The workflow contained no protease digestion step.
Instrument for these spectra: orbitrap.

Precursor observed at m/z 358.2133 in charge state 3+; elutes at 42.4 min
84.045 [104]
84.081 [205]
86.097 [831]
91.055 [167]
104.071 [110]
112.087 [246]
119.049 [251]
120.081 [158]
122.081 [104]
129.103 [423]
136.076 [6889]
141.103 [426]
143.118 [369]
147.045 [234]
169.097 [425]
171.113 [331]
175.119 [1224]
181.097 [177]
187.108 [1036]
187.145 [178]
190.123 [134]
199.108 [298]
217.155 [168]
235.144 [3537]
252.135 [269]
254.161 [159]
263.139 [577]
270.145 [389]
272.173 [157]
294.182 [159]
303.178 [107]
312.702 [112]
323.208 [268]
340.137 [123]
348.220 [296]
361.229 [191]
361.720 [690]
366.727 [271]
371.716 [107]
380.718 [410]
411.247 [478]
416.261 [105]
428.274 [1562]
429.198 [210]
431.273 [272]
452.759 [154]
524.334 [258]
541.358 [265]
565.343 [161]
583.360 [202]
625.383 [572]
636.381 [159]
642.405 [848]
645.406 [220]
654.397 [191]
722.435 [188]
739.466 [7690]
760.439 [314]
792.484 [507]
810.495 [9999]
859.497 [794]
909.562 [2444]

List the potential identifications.
YVAPTIPRR
Match confidence: very strong, 99%

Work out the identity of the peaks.
810.495	y7
739.466	y6
136.076	immonium Y
235.144	a2
909.562	y8
428.274	y3
175.119	y1
642.405	y5
86.097	immonium L/I
361.720	y6-NH3^2
263.139	b2
625.383	y5-NH3
792.484	y7-H2O
411.247	y3-NH3
141.103	int(AP-CO)
169.097	int(AP)
270.145	int(APT)
143.118	int(VA-CO)
171.113	int(VA)
199.108	int(PT)
252.135	int(APT-H2O)
541.358	y4
524.334	y4-NH3
112.087	immonium R-NH3
361.229	y6-H2O^2
722.435	y6-NH3
181.097	int(PT-H2O)
565.343	int(PTIPR)
254.161	int(PR)
312.702	y5-H2O^2
Looks chimeric with: DVVDTLKQR (3+, m/z 358.54): y2 303.178, b4 429.198, y3 431.273, y5 645.406, y7 859.497